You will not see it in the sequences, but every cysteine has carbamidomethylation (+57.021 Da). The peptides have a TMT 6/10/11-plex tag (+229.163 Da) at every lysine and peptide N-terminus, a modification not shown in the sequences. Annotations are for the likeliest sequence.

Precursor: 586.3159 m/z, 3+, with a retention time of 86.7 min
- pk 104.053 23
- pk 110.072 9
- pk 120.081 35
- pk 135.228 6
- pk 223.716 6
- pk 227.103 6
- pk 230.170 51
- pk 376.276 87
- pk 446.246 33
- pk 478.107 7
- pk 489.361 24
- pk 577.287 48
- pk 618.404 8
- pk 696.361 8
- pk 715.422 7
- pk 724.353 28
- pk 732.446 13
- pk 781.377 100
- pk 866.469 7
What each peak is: {"y1": 376.276, "y2": 489.361, "y3": 618.404, "y4": 732.446, "b2": 446.246, "b3": 577.287, "b4": 724.353, "b5": 781.377, "y4-NH3": 715.422, "a4": 696.361, "Imm-M": 104.053, "Imm-F": 120.081, "whole tag": 230.170}
Peptide call: SEMFGIMNEIK, confident, 99%
Mods: only the fixed ones
Elemental formula: C72[13C]8H131N15[15N]2O22S2
Calculated mass: 1755.9305 Da
Precursor mass error: -2.6 ppm
Intensity explained: 92%
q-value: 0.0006
Organism: Danio rerio
Specificity: one end was not made by the enzyme

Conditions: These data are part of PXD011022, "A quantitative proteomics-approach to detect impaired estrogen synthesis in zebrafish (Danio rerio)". The material is from Danio rerio. For digestion, trypsin was used. Acquired on Q Exactive.